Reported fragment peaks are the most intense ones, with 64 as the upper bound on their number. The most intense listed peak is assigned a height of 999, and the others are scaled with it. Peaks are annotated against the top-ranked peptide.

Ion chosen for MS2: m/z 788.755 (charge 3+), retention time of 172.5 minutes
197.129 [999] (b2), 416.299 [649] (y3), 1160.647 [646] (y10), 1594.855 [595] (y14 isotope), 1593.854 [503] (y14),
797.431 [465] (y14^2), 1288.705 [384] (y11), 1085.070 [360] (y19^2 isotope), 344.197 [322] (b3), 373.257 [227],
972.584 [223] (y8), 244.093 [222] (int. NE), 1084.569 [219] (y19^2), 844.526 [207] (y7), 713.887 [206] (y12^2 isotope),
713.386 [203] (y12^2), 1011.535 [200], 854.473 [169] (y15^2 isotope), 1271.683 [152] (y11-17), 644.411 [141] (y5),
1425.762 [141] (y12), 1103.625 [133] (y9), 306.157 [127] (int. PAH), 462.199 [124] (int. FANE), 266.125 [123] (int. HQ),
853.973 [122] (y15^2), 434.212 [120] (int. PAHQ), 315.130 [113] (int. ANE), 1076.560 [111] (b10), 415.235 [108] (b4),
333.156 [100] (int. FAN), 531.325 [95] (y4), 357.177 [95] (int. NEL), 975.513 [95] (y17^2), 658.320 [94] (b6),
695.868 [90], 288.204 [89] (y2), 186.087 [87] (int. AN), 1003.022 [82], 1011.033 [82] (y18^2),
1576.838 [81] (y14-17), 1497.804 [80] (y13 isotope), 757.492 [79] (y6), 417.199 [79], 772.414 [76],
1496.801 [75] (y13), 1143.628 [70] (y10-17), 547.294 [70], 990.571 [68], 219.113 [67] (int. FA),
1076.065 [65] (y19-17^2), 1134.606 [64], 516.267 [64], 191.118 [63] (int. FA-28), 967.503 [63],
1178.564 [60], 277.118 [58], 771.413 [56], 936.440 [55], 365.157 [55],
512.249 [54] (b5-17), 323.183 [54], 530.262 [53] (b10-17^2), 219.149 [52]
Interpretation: PVFANELPAHQGMQSLIDKIR, confident, 99%
Modifications: none | Explained intensity: 86% | Cleavages seen: 17 of 20 | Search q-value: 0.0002 | Protein: Sulfur oxidation protein SoxB (soxB, Q8KDM5) | Protein positions: 394-414 | Species: Chlorobaculum tepidum | Measured neutral mass: 2363.243 Da | Cleavage: one end was not made by the enzyme | Stretches of unproven order: P1-V2, N5-E6, I20-R21

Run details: The origin of the sample is Chlorobaculum tepidum TLS. Digested with trypsin. Peptides were fragmented with HCD.